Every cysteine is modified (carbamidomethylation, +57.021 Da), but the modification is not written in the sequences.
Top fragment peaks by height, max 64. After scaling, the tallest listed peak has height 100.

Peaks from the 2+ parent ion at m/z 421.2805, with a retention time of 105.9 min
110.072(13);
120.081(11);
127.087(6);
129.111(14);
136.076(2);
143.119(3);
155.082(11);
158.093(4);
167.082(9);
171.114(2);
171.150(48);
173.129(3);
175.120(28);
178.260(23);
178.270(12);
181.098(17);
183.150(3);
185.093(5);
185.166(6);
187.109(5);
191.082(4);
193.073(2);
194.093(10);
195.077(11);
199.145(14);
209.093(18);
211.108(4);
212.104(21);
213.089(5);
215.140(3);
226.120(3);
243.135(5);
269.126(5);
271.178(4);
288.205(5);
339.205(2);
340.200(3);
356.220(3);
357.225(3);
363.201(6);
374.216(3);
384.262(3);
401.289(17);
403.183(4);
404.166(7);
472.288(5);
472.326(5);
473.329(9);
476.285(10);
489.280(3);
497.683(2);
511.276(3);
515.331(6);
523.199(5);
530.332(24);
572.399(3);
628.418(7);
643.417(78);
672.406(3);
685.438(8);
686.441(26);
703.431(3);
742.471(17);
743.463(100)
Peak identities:
175.12: y1+ +R
288.21: y2+ +I
401.29: y3+ +L
530.33: y4+ +E
643.42: y5+ +I
199.15: b2+ +VV
158.09: y1-NH3+
271.18: y2-NH3+
384.26: y3-NH3+
171.15: a2+
356.22: internal IEL
Top hit: VVIELIR - 99%
Modifications: none
Elemental formula: C39H72N10O10
Mass error: +3.7 ppm
Explained intensity: 32%
Bond coverage: 5 of 6
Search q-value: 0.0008

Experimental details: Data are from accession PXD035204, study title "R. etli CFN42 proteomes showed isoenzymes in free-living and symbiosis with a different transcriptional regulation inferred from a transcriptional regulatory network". Species of origin: Rhizobium etli CFN 42. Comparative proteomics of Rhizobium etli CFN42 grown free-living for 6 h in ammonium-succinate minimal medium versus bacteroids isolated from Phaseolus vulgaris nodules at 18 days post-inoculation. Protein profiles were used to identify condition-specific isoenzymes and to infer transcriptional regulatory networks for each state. Cells lysed in urea/CHAPS, reduced, alkylated with IAA, ethanol-precipitated, lysines chemically acetylated, trypsin-digested, SDC removed; nano-LC-MS/MS on Orbitrap, MaxQuant label-free identification. The sample: strain: CFN42; material: bacteroids from root nodules; setting: symbiosis with Phaseolus vulgaris; time: 18 days post-inoculation. Digest: trypsin. MS/MS on LTQ, fragmentation by HCD.